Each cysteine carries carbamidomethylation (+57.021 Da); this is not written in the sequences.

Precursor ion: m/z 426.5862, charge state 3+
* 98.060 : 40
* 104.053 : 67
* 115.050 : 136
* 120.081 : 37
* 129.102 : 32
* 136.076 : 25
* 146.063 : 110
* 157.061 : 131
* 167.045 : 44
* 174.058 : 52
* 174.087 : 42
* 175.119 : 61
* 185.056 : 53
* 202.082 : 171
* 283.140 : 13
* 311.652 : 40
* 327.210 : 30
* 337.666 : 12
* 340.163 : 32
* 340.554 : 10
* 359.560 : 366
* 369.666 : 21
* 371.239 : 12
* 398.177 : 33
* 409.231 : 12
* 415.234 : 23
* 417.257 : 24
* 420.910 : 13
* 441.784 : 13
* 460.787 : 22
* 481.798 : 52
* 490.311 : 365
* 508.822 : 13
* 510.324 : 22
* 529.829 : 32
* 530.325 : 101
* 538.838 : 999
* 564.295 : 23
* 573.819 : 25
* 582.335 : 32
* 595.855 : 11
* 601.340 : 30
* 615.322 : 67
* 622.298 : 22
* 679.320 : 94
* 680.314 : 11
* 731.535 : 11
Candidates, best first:
  SNPPLK[GG]RPVR [0.99]
Elemental formula: C55H96N20O15
Mass error: +0.3 ppm
Share of listed intensity explained: 64%
Cleavages seen: 6 of 9
Protein's organism: Mus musculus
Fragment matches: a2 174.087; y1 175.119; b2-NH3 185.056; b2 202.082; y7+++ 327.210; y8+++ 359.560; y3 371.239; precursor-NH3+++ 420.910; y6++ 441.784; y7-NH3++ 481.798; y7++ 490.311; y8-NH3++ 530.325; y8++ 538.838; y9++ 595.855

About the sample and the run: The sample was sourced from Mus musculus. Recorded for this sample: material: macrophages; treatment: vehicle (PBS); extract: K-ε-GG ubiquitin remnant peptide enrichment. Protease used: trypsin. MS instrument: Q Exactive | fragmentation: HCD.